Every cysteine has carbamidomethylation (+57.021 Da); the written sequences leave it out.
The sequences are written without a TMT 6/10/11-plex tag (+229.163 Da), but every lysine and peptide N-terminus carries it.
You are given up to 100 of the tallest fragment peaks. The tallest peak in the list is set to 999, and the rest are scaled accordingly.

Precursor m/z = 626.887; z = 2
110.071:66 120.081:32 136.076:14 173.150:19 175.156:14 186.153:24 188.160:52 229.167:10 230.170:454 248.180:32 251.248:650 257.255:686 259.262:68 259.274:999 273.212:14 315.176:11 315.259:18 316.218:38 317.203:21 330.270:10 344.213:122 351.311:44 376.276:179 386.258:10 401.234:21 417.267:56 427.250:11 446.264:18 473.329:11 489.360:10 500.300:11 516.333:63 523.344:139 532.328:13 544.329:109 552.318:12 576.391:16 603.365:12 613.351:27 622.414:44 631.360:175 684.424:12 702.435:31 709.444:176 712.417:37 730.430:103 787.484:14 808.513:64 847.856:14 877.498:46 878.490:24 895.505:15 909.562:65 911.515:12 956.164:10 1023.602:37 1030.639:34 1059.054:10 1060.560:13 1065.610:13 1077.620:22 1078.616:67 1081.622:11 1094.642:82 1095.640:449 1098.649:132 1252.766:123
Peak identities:
y1 +K 376.276
y2 +F 523.344
y3 +V 622.414
y4 +S 709.444
y5 +V 808.513
y6 +T 909.562
b1 +N 344.213
b3 +TV 544.329
b4 +S 631.360
b5 +V 730.430
b6 +F 877.498
b2-H2O 427.250
b4-H2O 613.351
b5-H2O 712.417
a1 316.218
a2 417.267
a3 516.333
a4 603.365
a5 702.435
p 1252.766
immonium F 120.081
whole tag 230.170
First choice: NTVSVFK
Confidence: 99%
Modifications: only the fixed ones; Chemical formula: C52[13C]8H99N11[15N]2O15; Calculated monoisotopic mass: 1251.7593 Da; Matched intensity: 35%; Cleavages seen: 6 of 6; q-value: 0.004; Order not fixed by the main ion series: none

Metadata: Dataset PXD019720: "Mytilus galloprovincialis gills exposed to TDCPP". In terms of species, the sample is from Mytilus galloprovincialis. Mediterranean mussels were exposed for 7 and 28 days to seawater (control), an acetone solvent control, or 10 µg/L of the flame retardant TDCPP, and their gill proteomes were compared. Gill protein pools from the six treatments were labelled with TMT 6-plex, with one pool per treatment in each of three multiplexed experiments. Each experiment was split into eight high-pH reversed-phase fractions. The sample: run type: fraction series; material: gills; mixed conditions: control, solvent control (acetone) and TDCPP 10 µg/L at 7 and 28 days; extract: high pH reversed-phase peptide fraction; fraction: fraction 7. The peptides come from proteins digested with trypsin. Run on LTQ Orbitrap Elite.